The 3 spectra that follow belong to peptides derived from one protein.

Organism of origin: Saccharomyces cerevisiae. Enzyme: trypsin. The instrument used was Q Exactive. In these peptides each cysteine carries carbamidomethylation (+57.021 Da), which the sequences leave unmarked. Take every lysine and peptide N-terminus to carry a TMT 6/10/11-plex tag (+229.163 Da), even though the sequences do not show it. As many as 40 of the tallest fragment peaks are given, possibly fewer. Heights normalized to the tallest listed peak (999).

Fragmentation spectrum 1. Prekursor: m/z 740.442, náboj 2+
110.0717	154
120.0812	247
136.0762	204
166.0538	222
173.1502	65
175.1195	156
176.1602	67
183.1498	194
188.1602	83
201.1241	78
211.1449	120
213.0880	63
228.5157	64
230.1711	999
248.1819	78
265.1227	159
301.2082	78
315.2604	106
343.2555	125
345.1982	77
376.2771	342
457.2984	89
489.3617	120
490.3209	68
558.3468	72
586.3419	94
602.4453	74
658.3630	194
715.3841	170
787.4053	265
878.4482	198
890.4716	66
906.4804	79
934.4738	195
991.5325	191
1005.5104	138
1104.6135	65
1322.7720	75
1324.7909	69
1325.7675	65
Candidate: LNEEYLIK
Match probability: 99%
Other contenders: -
Peaks accounted for: 136.0762 (immonium Y), 230.1711 (tag ion), 315.2604 (a1), 343.2555 (b1), 376.2771 (y1), 457.2984 (b2), 489.3617 (y2), 558.3468 (a3), 586.3419 (b3), 602.4453 (y3), 715.3841 (b4), 878.4482 (b5), 991.5325 (b6), 1104.6135 (b7)

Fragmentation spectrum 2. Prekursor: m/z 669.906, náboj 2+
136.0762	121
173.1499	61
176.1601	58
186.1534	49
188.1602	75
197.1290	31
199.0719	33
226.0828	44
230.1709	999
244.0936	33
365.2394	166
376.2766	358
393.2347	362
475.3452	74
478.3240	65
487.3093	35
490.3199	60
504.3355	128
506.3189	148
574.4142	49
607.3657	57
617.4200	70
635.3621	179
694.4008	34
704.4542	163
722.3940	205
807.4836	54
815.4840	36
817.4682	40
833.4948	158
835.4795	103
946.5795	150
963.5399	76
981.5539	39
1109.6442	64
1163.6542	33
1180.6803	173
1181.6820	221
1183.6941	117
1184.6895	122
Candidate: YIESLQK
Match probability: 99%
Other contenders: -
Peaks accounted for: 136.0762 (immonium Y), 230.1709 (tag ion), 365.2394 (a1), 376.2766 (y1), 393.2347 (b1), 478.3240 (a2), 487.3093 (y2-NH3), 504.3355 (y2), 506.3189 (b2), 607.3657 (a3), 617.4200 (y3), 635.3621 (b3), 694.4008 (a4), 704.4542 (y4), 722.3940 (b4), 807.4836 (a5), 815.4840 (y5-H2O), 817.4682 (b5-H2O), 833.4948 (y5), 835.4795 (b5), 946.5795 (y6), 963.5399 (b6)

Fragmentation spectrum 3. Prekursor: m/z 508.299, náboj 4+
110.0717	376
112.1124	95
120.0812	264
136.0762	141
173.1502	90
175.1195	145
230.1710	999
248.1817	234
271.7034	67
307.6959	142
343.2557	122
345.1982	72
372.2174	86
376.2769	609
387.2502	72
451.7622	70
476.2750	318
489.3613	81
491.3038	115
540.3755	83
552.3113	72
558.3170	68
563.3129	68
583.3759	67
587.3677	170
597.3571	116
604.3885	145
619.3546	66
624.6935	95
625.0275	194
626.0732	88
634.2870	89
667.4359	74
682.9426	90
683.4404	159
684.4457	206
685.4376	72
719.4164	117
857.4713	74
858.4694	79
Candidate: LRDENPKDLDK
Match probability: 99%
Other contenders: -
Peaks accounted for: 230.1710 (tag ion), 307.6959 (b3^2), 343.2557 (b1), 372.2174 (b4^2), 376.2769 (y1), 476.2750 (b8^3), 491.3038 (y2), 552.3113 (b10^3), 587.3677 (y6^2), 597.3571 (b3-NH3), 604.3885 (y3), 719.4164 (y4), 857.4713 (b5), 858.4694 (b5 M+1)

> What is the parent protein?
Acetyl-CoA carboxylase (ACC1, Q00955).